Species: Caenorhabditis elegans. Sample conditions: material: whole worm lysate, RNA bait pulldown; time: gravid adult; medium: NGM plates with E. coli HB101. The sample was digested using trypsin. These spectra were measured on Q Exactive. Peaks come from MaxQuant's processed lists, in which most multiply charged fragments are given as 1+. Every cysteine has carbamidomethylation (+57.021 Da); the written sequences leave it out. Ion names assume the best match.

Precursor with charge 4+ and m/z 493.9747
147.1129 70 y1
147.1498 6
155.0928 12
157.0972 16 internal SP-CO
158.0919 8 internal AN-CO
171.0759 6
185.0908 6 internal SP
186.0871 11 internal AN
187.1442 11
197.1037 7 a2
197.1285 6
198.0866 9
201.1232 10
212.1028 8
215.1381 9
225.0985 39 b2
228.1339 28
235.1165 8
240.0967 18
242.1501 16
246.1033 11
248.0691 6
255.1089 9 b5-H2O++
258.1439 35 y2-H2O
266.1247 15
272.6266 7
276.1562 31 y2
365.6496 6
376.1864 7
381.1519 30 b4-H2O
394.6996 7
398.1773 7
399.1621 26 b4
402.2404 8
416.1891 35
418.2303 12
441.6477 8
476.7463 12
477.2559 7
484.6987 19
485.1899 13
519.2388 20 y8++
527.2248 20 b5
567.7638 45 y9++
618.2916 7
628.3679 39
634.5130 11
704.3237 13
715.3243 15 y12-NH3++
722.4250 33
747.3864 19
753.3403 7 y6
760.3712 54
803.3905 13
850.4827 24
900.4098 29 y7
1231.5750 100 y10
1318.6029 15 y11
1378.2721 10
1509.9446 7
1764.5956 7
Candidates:
* HSSSQQSPPHFEANYEK, high
Modified residues: none; Calculated mass: 1971.8711 Da; Cleavages seen: 11 of 16; Protein match: RNA helicase (let-355, O01598); Residues: 139-155; Precursor neutral mass: 1971.870 Da; Residues the ladder does not order: H1-S2, E12-Y15